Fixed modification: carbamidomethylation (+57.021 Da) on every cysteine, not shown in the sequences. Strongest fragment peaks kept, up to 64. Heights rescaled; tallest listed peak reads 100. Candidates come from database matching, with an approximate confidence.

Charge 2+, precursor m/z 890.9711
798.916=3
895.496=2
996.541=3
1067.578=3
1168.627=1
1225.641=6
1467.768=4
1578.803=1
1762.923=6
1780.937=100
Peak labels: 895.496 (y9+), 996.541 (y10+), 1067.578 (y11+), 1168.627 (y12+), 1225.641 (y13+), 1467.768 (y15+), 798.916 (y16++), 1578.803 (y16-H2O+), 1780.937 (precursor+)
Match: AIELEGTATGEHGVGLVK
Confidence: very likely
Modified residues: none; Formula: C77H129N21O27; Calculated monoisotopic mass: 1779.9367 Da; Precursor mass error: -5.1 ppm; Matched intensity: 96%; Backbone bonds with an ion: 7 of 17; Observed mass: 1779.928 Da; Order taken from the database: A1-I2, L4-E5, G10-K18

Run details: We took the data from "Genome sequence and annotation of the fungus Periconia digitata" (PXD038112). The biological material was derived from Periconia digitata. Experimental condition: strain: Y3 (CNCM I-4278); material: mycelium. Proteins were cut into peptides with trypsin. Which instrument? timsTOF Pro.